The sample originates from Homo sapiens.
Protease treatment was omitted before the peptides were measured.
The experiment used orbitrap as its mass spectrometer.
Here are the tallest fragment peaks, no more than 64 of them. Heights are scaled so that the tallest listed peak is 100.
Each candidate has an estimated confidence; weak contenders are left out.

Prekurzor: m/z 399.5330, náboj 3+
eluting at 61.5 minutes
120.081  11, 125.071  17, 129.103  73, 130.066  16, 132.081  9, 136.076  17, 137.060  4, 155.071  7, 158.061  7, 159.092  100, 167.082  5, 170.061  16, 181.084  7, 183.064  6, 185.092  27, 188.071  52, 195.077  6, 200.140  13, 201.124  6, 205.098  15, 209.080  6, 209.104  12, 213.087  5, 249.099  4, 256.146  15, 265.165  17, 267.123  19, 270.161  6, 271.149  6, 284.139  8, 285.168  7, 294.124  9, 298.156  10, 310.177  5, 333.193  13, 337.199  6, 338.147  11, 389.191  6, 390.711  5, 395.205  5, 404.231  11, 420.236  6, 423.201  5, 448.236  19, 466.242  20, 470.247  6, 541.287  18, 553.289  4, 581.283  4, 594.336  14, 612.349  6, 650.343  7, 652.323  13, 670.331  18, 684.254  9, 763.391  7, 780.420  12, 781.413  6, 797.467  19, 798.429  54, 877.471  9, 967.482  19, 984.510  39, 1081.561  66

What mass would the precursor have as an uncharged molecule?
1195.577 Da, from (m/z − 1.00728) × 3.

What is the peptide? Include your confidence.
DPWKEHAKW, probability 0.99

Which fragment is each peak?
m/z 159.092: immonium W
m/z 185.092: a2
m/z 195.077: b2-H2O
m/z 200.140: internal AK
m/z 205.098: y1
m/z 209.104: internal HA
m/z 213.087: b2
m/z 256.146: internal PW-CO
m/z 271.149: y4(2+)
m/z 284.139: internal PW
m/z 333.193: y2
m/z 337.199: internal HAK
m/z 338.147: internal EHA
m/z 390.711: y6-H2O(2+)
m/z 395.205: internal KEH
m/z 404.231: y3
m/z 466.242: internal KEHA
m/z 541.287: y4
m/z 581.283: internal WKEH
m/z 652.323: y5-H2O
m/z 670.331: y5
m/z 780.420: y6-H2O
m/z 798.429: y6
m/z 967.482: y7-NH3
m/z 984.510: y7
m/z 1081.561: y8

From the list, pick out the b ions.
b2.

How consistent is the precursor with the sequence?
Taking 399.5331 as the calculated m/z, the error equals -0.2 ppm.